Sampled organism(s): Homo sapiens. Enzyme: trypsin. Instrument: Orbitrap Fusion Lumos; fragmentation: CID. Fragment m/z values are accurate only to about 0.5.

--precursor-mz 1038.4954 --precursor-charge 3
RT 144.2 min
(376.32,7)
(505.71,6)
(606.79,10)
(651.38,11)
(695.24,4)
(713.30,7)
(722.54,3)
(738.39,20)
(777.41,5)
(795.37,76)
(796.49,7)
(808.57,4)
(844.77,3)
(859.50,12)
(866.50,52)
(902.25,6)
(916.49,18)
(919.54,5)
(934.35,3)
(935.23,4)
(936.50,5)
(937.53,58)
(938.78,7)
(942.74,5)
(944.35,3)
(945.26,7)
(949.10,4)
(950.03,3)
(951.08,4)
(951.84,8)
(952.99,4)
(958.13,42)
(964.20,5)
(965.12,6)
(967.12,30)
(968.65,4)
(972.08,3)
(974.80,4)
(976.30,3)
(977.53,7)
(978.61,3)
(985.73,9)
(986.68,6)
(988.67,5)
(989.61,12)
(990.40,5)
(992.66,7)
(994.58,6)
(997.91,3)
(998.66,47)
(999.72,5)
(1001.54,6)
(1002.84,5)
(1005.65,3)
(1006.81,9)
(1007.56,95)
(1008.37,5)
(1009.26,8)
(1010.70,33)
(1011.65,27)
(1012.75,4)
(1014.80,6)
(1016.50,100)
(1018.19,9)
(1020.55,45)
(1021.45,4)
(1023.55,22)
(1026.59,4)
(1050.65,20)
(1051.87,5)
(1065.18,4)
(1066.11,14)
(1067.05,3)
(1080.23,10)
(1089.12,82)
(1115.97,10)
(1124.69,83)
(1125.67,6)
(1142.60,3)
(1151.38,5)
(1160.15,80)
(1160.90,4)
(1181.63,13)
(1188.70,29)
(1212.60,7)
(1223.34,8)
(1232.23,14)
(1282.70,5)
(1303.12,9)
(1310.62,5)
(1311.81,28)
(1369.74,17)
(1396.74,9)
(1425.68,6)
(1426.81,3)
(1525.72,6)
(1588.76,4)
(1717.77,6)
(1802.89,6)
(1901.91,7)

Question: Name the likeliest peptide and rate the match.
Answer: (tmt)-GHAAEISDMAVNYENTMIAAGSC(cam)DK(tmt)
Match confidence: firm, 99%
Next best: n/a

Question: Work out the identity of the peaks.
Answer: 376.32 = y1 | 606.79 = b10^2 | 651.38 = y3 | 738.39 = y4 | 777.41 = y5-H2O | 795.37 = y5 | 796.49 = y5 M+1 | 808.57 = b6 | 859.50 = b14^2 | 866.50 = y6 | 916.49 = b15^2 | 919.54 = y7-H2O | 937.53 = y7 | 958.13 = b16-H2O^2 | 967.12 = b16^2 | 992.66 = b8-H2O | 1010.70 = b8 | 1023.55 = b17-H2O^2 | 1050.65 = y8 | 1080.23 = b18-H2O^2 | 1089.12 = b18^2 | 1115.97 = b19-H2O^2 or b19-NH3^2 | 1124.69 = b19^2 | 1160.15 = b20^2 | 1181.63 = y9 | 1188.70 = b21^2 | 1212.60 = b10 | 1232.23 = b22^2 | 1282.70 = y10 | 1303.12 = b23-H2O^2 | 1311.81 = b11 | 1369.74 = b24^2 | 1396.74 = y11 | 1425.68 = b12 | 1426.81 = b12 M+1 | 1525.72 = y12 | 1588.76 = b13 | 1802.89 = y14 | 1901.91 = y15

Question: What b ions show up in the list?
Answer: b6, b8, b10, b11, b12, b13, b14, b15, b16, b18, b19, b20, b21, b22 and b24.

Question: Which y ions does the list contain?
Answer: y1, y3, y4, y5, y6, y7, y8, y9, y10, y11, y12, y14 and y15.

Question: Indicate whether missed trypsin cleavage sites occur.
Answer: No.

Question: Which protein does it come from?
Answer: PH-interacting protein (PHIP, Q8WWQ0), residues 223 to 247.